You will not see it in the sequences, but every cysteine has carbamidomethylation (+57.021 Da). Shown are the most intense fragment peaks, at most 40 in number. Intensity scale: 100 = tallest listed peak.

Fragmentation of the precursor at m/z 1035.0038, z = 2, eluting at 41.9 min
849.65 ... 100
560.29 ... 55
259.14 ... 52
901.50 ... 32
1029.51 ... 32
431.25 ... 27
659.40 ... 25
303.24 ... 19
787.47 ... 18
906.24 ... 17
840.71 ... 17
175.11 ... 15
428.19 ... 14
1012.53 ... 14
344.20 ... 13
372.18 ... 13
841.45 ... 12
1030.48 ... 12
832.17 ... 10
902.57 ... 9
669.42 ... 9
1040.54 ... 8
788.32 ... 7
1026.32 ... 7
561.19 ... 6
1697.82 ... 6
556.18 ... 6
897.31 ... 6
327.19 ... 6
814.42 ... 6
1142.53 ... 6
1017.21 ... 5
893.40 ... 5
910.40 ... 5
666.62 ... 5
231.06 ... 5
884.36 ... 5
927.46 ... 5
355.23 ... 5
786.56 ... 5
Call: SGNLPTNDQIQNQVEQQR
Probability: 0.99
PTMs: none
Elemental formula: C83H137N29O33
Share of listed intensity explained: 85%
Measured neutral mass: 2067.993 Da
Peak labels:
849.65 ... 100 y14^2+
560.29 ... 55 y4
259.14 ... 52 b3
901.50 ... 32 y7
1029.51 ... 32 y8
431.25 ... 27 y3
659.40 ... 25 y5
303.24 ... 19 y2
787.47 ... 18 y6
906.24 ... 17 y15^2+
840.71 ... 17 y14-H2O^2+
175.11 ... 15 y1
428.19 ... 14 ?
1012.53 ... 14 y8-NH3 or a10
344.20 ... 13 a4
372.18 ... 13 b4
841.45 ... 12 ?
1030.48 ... 12 y8 M+1
832.17 ... 10 ?
902.57 ... 9 y7 M+1
669.42 ... 9 ?
1040.54 ... 8 b10
788.32 ... 7 y6 M+1
1026.32 ... 7 ?
561.19 ... 6 y4 M+1
1697.82 ... 6 y14
556.18 ... 6 ?
897.31 ... 6 ?
327.19 ... 6 ?
814.42 ... 6 ?
1142.53 ... 6 y9
1017.21 ... 5 ?
893.40 ... 5 ?
910.40 ... 5 b9-NH3
666.62 ... 5 ?
231.06 ... 5 a3
884.36 ... 5 y7-NH3
927.46 ... 5 b9
355.23 ... 5 b4-NH3
786.56 ... 5 ?

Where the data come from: Species in the dataset: Rhizobium sp. Leaf68 and Sphingomonas sp. Leaf257. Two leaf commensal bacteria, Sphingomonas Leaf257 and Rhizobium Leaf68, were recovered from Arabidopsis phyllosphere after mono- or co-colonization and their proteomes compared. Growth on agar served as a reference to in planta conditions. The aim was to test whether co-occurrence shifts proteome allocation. Protease: trypsin. Spectra from Orbitrap Fusion, fragmentation method HCD. Fragment masses are of low resolution, good to about 0.5 m/z.